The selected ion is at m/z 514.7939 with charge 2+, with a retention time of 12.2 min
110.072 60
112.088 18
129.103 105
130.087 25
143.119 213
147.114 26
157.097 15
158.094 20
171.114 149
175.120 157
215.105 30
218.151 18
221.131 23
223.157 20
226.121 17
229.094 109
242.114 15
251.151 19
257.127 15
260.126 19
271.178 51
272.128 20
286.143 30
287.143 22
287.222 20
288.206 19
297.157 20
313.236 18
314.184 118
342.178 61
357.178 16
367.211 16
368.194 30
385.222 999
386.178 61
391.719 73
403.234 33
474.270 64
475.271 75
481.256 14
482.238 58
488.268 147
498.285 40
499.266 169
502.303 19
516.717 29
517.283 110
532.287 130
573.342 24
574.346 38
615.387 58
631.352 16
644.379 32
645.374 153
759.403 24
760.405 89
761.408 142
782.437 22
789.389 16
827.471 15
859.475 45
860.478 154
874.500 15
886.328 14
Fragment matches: 147.114 -> y1, 218.151 -> y2, 403.234 -> y4, 474.270 -> y5, 573.342 -> y6, 644.379 -> y7, 759.403 -> y8, 171.114 -> b2, 129.103 -> y1-H2O, 130.087 -> y1-NH3, 385.222 -> y4-H2O, 143.119 -> a2
Rank 1: AVVDAVAGQAK 90%
PTMs: none
Molecular formula: C44H77N13O15
Calculated monoisotopic mass: 1027.5662 Da
Precursor error: +6.8 ppm
Matched intensity: 39%
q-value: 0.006
Source protein: Chemotaxis protein (C3Y92_18245, A0A4P6HP75)
Position in protein: 93-103
Stretches of unproven order: A1-V2, G8-Q9

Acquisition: The proteins had been digested by trypsin. Measured on Orbitrap Exploris 480 (HCD).